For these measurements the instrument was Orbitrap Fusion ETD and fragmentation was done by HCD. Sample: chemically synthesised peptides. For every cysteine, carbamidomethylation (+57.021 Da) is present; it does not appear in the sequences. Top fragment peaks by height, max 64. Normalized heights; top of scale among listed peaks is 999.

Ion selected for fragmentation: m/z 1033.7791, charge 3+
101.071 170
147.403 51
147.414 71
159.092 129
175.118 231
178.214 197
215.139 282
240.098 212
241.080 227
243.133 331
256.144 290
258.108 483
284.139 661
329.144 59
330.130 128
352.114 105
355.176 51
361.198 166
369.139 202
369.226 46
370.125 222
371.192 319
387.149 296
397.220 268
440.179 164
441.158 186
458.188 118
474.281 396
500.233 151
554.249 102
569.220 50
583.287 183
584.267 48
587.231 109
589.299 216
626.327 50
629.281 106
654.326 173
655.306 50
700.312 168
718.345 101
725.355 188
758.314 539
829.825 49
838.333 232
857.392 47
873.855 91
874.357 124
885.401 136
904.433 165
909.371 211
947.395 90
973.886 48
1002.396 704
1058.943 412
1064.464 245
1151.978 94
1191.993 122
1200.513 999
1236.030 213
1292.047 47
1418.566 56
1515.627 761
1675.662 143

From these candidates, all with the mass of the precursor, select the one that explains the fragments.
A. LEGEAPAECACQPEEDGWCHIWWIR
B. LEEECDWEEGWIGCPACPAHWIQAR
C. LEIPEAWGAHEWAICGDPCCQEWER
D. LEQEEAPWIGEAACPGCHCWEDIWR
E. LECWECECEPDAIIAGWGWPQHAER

D. b and y ion matches: 5 for A, 2 for B, 2 for C, 25 for D and 2 for E.

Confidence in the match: almost certain, 99%
Peak assignments:
175.118: y1
361.198: y2
474.281: y3
589.299: y4
718.345: y5
904.433: y6
1064.464: y7
1418.566: y10
1515.627: y11
758.314: y11^2+
1675.662: y12
838.333: y12^2+
873.855: y13^2+
909.371: y14^2+
973.886: y15^2+
1002.396: y16^2+
1058.943: y17^2+
1151.978: y18^2+
1200.513: y19^2+
1236.030: y20^2+
243.133: b2
371.192: b3
500.233: b4
629.281: b5
700.312: b6
829.825: y12-NH3^2+
1191.993: y19-NH3^2+
1292.047: y21-NH3^2+
215.139: a2
240.098: EQ-H2O internal
256.144: PW-CO internal
258.108: EQ internal
284.139: PW internal
329.144: GEAA internal
330.130: EEA internal
355.176: APW internal
369.139: EQE-H2O internal
387.149: EQE internal
397.220: PWI internal
458.188: QEEA internal
583.287: PWIGE internal
654.326: PWIGEA internal
101.071: imm. Q
159.092: imm. W
874.357: y13^2+ isotope